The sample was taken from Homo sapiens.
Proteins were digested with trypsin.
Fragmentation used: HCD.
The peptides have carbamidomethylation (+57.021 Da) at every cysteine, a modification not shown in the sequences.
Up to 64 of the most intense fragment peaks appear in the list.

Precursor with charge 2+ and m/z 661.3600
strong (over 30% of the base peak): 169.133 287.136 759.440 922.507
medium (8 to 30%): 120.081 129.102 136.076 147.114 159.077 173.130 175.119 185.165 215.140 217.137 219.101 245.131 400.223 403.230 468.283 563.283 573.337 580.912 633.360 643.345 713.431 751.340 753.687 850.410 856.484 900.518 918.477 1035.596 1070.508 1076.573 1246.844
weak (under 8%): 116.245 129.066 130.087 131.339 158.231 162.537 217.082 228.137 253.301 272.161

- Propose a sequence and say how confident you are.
  #1 TGQIYVSGILDR [99%]

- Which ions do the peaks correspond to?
  922.507: y8, 287.136: b3, 759.440: y7, 1035.596: y9, 175.119: y1, 573.337: y5, 159.077: b2, 136.076: immonium Y, 643.345: y6-NH3, 400.223: b4, 403.230: y3, 563.283: b5

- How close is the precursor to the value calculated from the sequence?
  The computed m/z is 661.3592; the error is therefore +1.3 ppm.

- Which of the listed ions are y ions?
  y1, y3, y5, y7, y8 and y9.

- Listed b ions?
  b2, b3, b4 and b5.